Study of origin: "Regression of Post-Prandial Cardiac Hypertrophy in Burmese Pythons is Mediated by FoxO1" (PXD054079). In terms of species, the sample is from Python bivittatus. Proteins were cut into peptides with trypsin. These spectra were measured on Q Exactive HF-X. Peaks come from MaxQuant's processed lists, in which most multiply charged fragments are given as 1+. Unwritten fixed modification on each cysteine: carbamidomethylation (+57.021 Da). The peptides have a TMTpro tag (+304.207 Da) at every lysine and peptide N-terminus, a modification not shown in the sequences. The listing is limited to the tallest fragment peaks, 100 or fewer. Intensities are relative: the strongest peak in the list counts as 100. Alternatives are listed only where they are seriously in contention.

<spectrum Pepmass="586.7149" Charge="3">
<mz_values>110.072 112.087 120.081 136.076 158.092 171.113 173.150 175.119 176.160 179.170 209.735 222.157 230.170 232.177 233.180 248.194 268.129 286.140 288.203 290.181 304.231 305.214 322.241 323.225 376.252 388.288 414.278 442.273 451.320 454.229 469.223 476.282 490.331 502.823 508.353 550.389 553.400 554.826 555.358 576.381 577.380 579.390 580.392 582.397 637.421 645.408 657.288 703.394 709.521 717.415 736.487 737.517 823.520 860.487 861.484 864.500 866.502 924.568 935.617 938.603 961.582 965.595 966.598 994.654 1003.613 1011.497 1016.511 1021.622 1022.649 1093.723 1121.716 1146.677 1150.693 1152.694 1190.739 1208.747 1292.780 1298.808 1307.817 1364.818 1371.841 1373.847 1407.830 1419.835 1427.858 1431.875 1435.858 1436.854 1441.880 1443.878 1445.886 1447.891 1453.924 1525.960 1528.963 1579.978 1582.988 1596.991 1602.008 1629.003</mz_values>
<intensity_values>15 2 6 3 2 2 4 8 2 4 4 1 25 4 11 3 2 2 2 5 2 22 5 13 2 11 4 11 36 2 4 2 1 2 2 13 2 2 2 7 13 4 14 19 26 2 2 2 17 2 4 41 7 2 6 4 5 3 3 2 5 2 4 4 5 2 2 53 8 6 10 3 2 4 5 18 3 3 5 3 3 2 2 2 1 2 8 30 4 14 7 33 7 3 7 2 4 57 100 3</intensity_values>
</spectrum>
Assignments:
ion	m/z
y7	1021.622
b1	737.517
y1	451.320
y3	637.421
cleaved tag	305.214
b6	1208.747
a1	709.521
y2	550.389
b5	1121.716
b4	1022.649
y5	823.520
a5	1093.723
y7-H2O	1003.613
b7	1307.817
b6-H2O	1190.739
a4	994.654
y4	736.487
b3	935.617
y6	924.568
PTS-H2O internal	268.129
b4-H2O++	502.823
b7-H2O++	645.408
PTS internal	286.140
Rank 1: KPTSVSVK, almost certain
Modified residues: only the fixed ones; Bond coverage: 7 of 7; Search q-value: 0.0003; Protein match: SH3 domain-containing protein 19 isoform X1 (SH3D19, A0A9F2R6N9); Precursor neutral mass: 1757.123 Da; Residues whose order the peaks leave open: none